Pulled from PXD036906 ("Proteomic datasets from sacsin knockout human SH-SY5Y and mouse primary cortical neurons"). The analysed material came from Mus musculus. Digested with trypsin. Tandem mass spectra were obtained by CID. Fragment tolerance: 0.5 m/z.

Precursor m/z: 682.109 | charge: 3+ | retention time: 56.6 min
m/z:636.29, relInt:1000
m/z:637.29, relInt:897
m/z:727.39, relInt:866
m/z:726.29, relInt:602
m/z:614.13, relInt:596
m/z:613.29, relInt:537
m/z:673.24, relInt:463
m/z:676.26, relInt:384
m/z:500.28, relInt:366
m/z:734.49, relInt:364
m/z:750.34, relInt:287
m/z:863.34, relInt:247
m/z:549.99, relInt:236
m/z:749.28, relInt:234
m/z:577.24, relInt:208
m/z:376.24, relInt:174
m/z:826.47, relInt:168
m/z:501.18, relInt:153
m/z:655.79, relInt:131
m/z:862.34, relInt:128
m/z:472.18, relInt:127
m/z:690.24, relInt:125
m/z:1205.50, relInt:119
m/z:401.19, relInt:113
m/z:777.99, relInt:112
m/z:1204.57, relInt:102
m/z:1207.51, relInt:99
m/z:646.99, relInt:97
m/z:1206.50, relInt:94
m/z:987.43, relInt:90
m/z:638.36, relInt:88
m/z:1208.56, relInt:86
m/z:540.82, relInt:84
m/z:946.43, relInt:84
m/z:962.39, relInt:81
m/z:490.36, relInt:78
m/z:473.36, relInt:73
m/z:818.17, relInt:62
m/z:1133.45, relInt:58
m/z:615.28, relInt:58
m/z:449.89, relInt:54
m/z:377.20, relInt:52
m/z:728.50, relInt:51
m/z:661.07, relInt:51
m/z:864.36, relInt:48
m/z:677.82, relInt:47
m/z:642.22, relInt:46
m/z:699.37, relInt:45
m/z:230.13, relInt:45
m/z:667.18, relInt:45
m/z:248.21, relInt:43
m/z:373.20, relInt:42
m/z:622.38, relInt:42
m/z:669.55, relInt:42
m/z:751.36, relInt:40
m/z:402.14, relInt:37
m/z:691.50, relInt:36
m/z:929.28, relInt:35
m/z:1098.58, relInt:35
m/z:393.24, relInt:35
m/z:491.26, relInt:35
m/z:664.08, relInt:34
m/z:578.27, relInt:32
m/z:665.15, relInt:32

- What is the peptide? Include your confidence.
  [TMT6plex]-K[TMT6plex]VVITVQQLSNK[TMT6plex]
Reliability: firm

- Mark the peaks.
  376.24  y1
490.36  y2
577.24  y3
690.24  y4
946.43  y6
393.24  b3^2
449.89  b4^2
500.28  b5^2
1098.58  b6
549.99  b6^2
614.13  b7^2
677.82  b8^2
734.49  b9^2
777.99  b10^2
472.18  y2-H2O
540.82  b6-H2O^2
826.47  b11-NH3^2 or b11-H2O^2
676.26  precursor-H2O^3
377.20  y1 M+1
491.26  y2 M+1
578.27  y3 M+1

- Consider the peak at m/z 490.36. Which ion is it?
  m/z 490.36 is labelled y2, which refers to the last 2 residues (NK), charge 1+.

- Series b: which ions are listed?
  b3, b4, b5, b6, b7, b8, b9 and b10.